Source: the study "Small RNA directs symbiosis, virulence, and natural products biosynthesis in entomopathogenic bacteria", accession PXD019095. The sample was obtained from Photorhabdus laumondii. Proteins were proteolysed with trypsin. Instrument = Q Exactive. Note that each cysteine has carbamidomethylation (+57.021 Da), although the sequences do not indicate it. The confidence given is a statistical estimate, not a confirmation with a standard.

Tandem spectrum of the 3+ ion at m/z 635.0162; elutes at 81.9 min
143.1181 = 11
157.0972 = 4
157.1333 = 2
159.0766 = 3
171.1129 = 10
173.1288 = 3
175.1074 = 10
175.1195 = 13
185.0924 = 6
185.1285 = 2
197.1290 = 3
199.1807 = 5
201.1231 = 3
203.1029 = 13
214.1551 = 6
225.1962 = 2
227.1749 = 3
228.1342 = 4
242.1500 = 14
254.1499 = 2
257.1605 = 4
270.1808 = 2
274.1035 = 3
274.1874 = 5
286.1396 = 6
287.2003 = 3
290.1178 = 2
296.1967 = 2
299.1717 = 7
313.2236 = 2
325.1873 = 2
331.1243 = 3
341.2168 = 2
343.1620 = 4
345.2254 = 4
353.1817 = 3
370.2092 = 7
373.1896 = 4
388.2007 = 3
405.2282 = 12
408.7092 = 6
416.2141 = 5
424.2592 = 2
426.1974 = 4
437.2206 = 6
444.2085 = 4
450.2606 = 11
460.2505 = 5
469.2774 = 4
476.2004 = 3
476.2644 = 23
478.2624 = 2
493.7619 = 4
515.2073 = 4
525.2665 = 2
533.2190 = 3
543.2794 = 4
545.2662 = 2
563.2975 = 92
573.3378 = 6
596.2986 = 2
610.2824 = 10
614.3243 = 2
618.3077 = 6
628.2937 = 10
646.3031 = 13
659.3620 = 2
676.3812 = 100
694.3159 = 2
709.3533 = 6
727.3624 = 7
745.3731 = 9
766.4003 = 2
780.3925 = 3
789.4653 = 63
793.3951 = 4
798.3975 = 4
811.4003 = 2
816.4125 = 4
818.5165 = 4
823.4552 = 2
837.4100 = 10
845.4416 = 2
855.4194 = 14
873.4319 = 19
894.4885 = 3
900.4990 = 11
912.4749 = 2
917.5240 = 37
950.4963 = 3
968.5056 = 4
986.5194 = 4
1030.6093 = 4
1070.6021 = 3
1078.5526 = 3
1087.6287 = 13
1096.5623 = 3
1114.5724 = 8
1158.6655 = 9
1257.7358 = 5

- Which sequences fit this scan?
  TTTGDGIVAGLQILSAMVR [0.99]

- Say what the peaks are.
  676.3812 → y6+
563.2975 → y5+
789.4653 → y7+
917.5240 → y8+
476.2644 → y4+
873.4319 → b10+
855.4194 → b10-H2O+
242.1500 → int. LQ
1087.6287 → y10+
203.1029 → b2+
175.1195 → y1+
646.3031 → b7+
405.2282 → y3+
900.4990 → y8-NH3+
450.2606 → y8-H2O++
143.1181 → int. GI-CO
175.1074 → a2+
628.2937 → b7-H2O+
171.1129 → int. GI
1158.6655 → y11+
745.3731 → b8+
1114.5724 → b12+
299.1717 → int. GLQ
727.3624 → b8-H2O+
370.2092 → int. AGLQ
185.0924 → b2-H2O+
214.1551 → int. LQ-CO
286.1396 → b3-H2O+
618.3077 → a7+
274.1874 → y2+
199.1807 → int. IL-CO
1257.7358 → y12+
515.2073 → b6-H2O+
798.3975 → b9-H2O+
228.1342 → int. VAG
986.5194 → b11+
257.1605 → y2-NH3+
1030.6093 → y9+
816.4125 → b9+
343.1620 → b4-H2O+
968.5056 → b11-H2O+
274.1035 → int. TGD
201.1231 → int. LS
227.1749 → int. IL
1096.5623 → b12-H2O+
159.0766 → int. TG
331.1243 → int. TGDG
533.2190 → b6+
1070.6021 → y10-NH3+
476.2004 → b5+
388.2007 → y3-NH3+
173.1288 → int. LS-CO
341.2168 → int. GIVA
270.1808 → int. GIV
290.1178 → int. SAM
845.4416 → a10+

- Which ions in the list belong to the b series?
  b2, b5, b6, b7, b8, b9, b10, b11 and b12.